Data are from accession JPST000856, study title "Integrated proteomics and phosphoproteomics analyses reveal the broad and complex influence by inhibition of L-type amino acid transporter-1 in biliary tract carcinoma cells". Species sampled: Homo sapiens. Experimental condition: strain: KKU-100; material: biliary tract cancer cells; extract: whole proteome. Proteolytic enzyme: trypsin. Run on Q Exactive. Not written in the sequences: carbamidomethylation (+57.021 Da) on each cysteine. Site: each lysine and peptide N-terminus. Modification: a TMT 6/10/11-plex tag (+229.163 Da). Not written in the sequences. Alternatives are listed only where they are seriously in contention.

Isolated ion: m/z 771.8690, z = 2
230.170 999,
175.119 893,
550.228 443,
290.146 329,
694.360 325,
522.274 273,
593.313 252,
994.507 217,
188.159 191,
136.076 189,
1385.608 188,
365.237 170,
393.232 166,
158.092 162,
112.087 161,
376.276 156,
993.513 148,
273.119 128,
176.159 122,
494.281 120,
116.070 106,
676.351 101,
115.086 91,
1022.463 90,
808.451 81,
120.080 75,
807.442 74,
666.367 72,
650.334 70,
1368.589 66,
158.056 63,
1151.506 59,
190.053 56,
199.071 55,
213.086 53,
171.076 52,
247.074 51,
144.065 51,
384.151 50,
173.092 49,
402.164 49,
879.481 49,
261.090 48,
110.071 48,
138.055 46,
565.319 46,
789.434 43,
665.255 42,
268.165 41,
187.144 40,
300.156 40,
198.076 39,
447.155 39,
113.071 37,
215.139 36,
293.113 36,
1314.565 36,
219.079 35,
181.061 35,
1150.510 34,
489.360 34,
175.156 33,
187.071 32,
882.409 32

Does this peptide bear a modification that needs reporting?
No reportable modification.

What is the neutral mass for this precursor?
Applying (m/z − 1.00728) × 2 yields 1541.723 Da.

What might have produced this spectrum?
YEATIADMEDR
Estimated confidence: 99%

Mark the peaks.
230.170 = intact tag, 175.119 = y1, 550.228 = y4, 290.146 = y2, 694.360 = b4, 522.274 = b2, 593.313 = b3, 136.076 = immonium Y, 365.237 = a1, 393.232 = b1, 158.092 = y1-NH3, 112.087 = immonium R-NH3, 993.513 = b7, 273.119 = y2-NH3, 494.281 = a2, 676.351 = b4-H2O, 807.442 = b5, 666.367 = a4, 247.074 = int DM, 173.092 = int AT, 402.164 = y3-NH3, 261.090 = int ME, 565.319 = a3, 789.434 = b5-H2O, 665.255 = y5, 187.144 = int TI-CO, 300.156 = int IAD, 447.155 = int ADME, 215.139 = int TI, 219.079 = int DM-CO, 1150.510 = y10, 187.071 = int AD

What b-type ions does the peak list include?
b1, b2, b3, b4, b5 and b7.

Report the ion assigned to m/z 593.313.
m/z 593.313 corresponds to b3, i.e. the first 3 residues (YEA), charge 1+.

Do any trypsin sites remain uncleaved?
Zero missed sites.